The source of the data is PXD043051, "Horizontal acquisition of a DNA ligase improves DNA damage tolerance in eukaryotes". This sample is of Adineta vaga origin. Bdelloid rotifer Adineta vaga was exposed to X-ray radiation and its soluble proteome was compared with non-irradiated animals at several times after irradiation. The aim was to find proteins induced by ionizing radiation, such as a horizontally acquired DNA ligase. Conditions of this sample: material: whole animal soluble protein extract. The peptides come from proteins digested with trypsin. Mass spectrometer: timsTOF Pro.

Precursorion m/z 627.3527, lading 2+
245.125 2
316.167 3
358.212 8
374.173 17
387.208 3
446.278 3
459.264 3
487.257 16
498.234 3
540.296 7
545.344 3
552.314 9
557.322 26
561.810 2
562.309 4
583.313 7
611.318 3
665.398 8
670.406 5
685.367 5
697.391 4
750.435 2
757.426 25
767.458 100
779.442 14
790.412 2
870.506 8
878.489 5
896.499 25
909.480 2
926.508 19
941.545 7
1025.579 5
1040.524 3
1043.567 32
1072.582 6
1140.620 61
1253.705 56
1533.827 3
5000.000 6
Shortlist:
#1 LDVFNLTYIR [0.99]
PTMs: none
Calculated monoisotopic mass: 1252.6816 Da
Mass error: +7.4 ppm
Cleavages seen: 5 of 9
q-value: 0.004
Measured neutral mass: 1252.691 Da
Stretches of unproven order: L1-D2, T7-R10
Peak labels: 552.31: y4 | 665.40: y5 | 779.44: y6 | 909.48: y7-NH3 | 926.51: y7 | 1025.58: y8